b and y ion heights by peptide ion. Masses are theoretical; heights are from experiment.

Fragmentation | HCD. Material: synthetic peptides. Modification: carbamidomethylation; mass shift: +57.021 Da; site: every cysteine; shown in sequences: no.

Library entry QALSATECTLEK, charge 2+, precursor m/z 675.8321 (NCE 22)
* (1038.477,100%) = y9
* (880.408,62%) = y7
* (951.445,47%) = y8
* (313.187,38%) = b3
* (576.284,36%) = y10(2+)
* (200.103,28%) = b2
* (779.360,27%) = y6
* (400.219,21%) = b4
* (611.803,18%) = y11(2+)
* (471.256,17%) = b5
* (147.113,16%) = y1
* (572.304,10%) = b6
* (276.155,10%) = y2
* (1151.561,10%) = y10
* (650.318,9%) = y5

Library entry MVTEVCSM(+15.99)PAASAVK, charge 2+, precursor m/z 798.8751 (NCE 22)
* (1037.475,100%) = y10
* (683.821,66%) = y13(2+)
* (643.377,59%) = y7
* (1136.544,41%) = y11
* (877.445,39%) = y9
* (560.275,32%) = b5
* (461.206,31%) = b4
* (1366.634,25%) = y13
* (404.250,24%) = y4
* (1265.586,19%) = y12
* (231.116,18%) = b2
* (954.373,17%) = b8
* (332.164,14%) = b3
* (720.305,14%) = b6
* (568.776,13%) = y11(2+)
* (1193.500,11%) = b11
* (475.287,8%) = y5
* (147.113,7%) = y1
* (317.218,7%) = y3
* (733.355,7%) = y14(2+)
* (246.181,7%) = y2
* (1450.637,7%) = b14
* (633.297,6%) = y12(2+)
* (1122.463,6%) = b10
* (807.338,3%) = b7
* (1280.532,2%) = b12
* (519.241,2%) = y10(2+)

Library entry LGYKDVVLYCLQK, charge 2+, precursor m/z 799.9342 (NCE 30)
* (1137.597,100%) = y9
* (923.502,70%) = y7
* (824.433,66%) = y6
* (548.286,45%) = y4
* (711.349,43%) = y5
* (147.113,38%) = y1
* (676.366,33%) = b6
* (1022.570,19%) = y8
* (577.298,17%) = b5
* (633.350,17%) = y10(2+)
* (775.435,16%) = b7
* (888.519,16%) = b8
* (1051.582,14%) = b9
* (388.255,13%) = y3
* (1265.692,13%) = y10
* (275.171,12%) = y2

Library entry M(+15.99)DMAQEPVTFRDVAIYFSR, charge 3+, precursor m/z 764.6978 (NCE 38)
* (785.922,100%) = y13(2+)
* (263.070,68%) = b2
* (949.992,57%) = y16(2+)
* (394.110,52%) = b3
* (914.473,41%) = y15(2+)
* (175.119,37%) = y1
* (1015.512,25%) = y17(2+)
* (850.444,20%) = y14(2+)
* (970.499,17%) = y8
* (855.472,16%) = y7
* (756.404,13%) = y6
* (572.283,12%) = y4
* (685.367,11%) = y5
* (687.862,9%) = y11(2+)
* (1073.025,7%) = y18(2+)
* (637.338,7%) = y10(2+)
* (737.396,7%) = y12(2+)
* (409.219,6%) = y3
* (262.151,6%) = y2

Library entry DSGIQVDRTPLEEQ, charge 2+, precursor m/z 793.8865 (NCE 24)
* (615.298,100%) = y5
* (972.474,85%) = b9
* (147.076,82%) = y1
* (276.119,62%) = y2
* (1311.654,62%) = b12
* (1214.601,53%) = y10
* (373.172,52%) = b4
* (987.474,52%) = y8
* (1182.611,47%) = b11
* (720.852,45%) = b13(2+)
* (1086.543,41%) = y9
* (656.331,32%) = b12(2+)
* (600.299,26%) = b6
* (405.162,26%) = y3
* (501.230,25%) = b5
* (871.427,24%) = b8
* (260.088,23%) = b3
* (716.346,20%) = y6
* (872.447,17%) = y7
* (1440.697,15%) = b13
* (607.804,11%) = y10(2+)
* (591.809,9%) = b11(2+)
* (692.857,8%) = y12(2+)
* (1069.527,6%) = b10
* (535.267,5%) = b10(2+)
* (715.326,5%) = b7
* (664.346,5%) = y11(2+)
* (518.246,3%) = y4
* (203.066,3%) = b2
* (486.741,3%) = b9(2+)
* (736.373,2%) = y13(2+)
* (1384.707,1%) = y12

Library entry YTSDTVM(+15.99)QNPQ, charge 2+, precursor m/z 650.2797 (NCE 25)
* (244.129,100%) = y2
* (147.076,42%) = y1
* (1056.430,22%) = b9
* (633.266,19%) = y5
* (358.172,10%) = y3
* (265.118,10%) = b2
* (667.293,8%) = b6
* (467.177,5%) = b4
* (942.387,4%) = b8
* (486.231,4%) = y4
* (814.329,3%) = b7
* (732.334,3%) = y6
* (1035.441,1%) = y9

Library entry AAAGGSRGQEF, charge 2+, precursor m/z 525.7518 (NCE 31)
* (837.385,100%) = y8
* (908.422,96%) = y9
* (143.081,76%) = b2
* (780.363,32%) = y7
* (166.086,29%) = y1
* (214.119,16%) = b3
* (885.417,15%) = b10
* (756.375,13%) = b9
* (454.715,11%) = y9(2+)
* (723.342,9%) = y6
* (979.459,7%) = y10
* (419.196,5%) = y8(2+)
* (271.140,4%) = b4
* (636.310,4%) = y5
* (295.129,3%) = y2
* (571.295,3%) = b7
* (490.233,2%) = y10(2+)
* (443.212,1%) = b10(2+)
* (628.316,1%) = b8
* (390.685,1%) = y7(2+)
* (378.691,1%) = b9(2+)

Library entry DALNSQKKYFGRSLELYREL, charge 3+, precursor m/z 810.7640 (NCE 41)
* (187.071,100%) = b2
* (837.454,78%) = y13(2+)
* (773.407,56%) = y12(2+)
* (901.502,36%) = y14(2+)
* (693.393,36%) = y5
* (1066.068,33%) = y17(2+)
* (300.155,32%) = b3
* (1022.552,30%) = y8
* (580.309,30%) = y4
* (1009.047,29%) = y16(2+)
* (691.875,25%) = y11(2+)
* (822.436,24%) = y6
* (935.520,22%) = y7
* (132.102,17%) = y1
* (417.246,13%) = y3
* (618.341,13%) = y10(2+)
* (414.198,13%) = b4
* (501.230,10%) = b5

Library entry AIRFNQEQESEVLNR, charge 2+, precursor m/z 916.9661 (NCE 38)
* (175.119,100%) = y1
* (1332.618,54%) = b11
* (501.314,52%) = y4
* (717.389,46%) = y6
* (859.442,43%) = b7
* (341.230,41%) = b3
* (185.128,40%) = b2
* (974.490,35%) = y8
* (1492.703,30%) = y12
* (1116.543,25%) = b9
* (1103.533,24%) = y9
* (402.246,23%) = y3
* (289.162,21%) = y2
* (1345.634,20%) = y11
* (846.432,20%) = y7
* (730.399,19%) = b6
* (987.501,17%) = b8
* (602.341,17%) = b5
* (1231.591,17%) = y10
* (1431.686,15%) = b12
* (1658.813,11%) = b14
* (558.775,10%) = b9(2+)
* (494.254,10%) = b8(2+)
* (630.357,9%) = y5
* (824.906,8%) = y13(2+)
* (1203.575,8%) = b10
* (1544.770,7%) = b13
* (430.225,6%) = b7(2+)
* (488.298,5%) = b4
* (881.448,3%) = y14(2+)
* (746.855,3%) = y12(2+)
* (666.813,2%) = b11(2+)
* (616.299,2%) = y10(2+)